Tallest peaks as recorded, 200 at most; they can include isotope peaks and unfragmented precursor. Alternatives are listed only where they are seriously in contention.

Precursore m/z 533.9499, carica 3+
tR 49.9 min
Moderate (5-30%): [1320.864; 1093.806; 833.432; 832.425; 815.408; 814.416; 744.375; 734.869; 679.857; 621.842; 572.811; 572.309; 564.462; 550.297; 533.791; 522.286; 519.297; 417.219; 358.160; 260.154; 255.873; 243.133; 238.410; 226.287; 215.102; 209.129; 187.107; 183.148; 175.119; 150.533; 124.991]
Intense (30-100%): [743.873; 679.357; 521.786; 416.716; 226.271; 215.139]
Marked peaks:
m/z 175.119: y1 +R
m/z 519.297: y4 +STR
m/z 260.154: y4^2
m/z 832.425: y7 +PTD
m/z 416.716: y7^2
m/z 521.786: y9^2 +PI
m/z 572.309: y10^2 +T
m/z 621.842: y11^2 +V
m/z 679.357: y12^2 +D
m/z 743.873: y13^2 +E
m/z 243.133: b2 +IE
m/z 358.160: b3 +D
m/z 814.416: y7-H2O
m/z 734.869: y13-H2O^2
m/z 215.139: a2
m/z 187.107: internal-DV-CO
m/z 215.102: internal-DV
m/z 417.219: y7^2+i
m/z 522.286: y9^2+i
m/z 572.811: y10^2+i
m/z 679.857: y12^2+i
m/z 744.375: y13^2+i
m/z 833.432: y7+i
Best hit: IEDVTPIPTDSTRR [confident]
Precursor mass error: +0.9 ppm

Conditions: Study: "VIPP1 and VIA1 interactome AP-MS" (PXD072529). Species listed for the study: Synechocystis sp. PCC 6803 and Chlamydomonas reinhardtii. Recorded for this sample: extract: co-immunoprecipitation eluate, in-gel trypsin digest. The protease used was trypsin. The spectra were recorded with HCD fragmentation.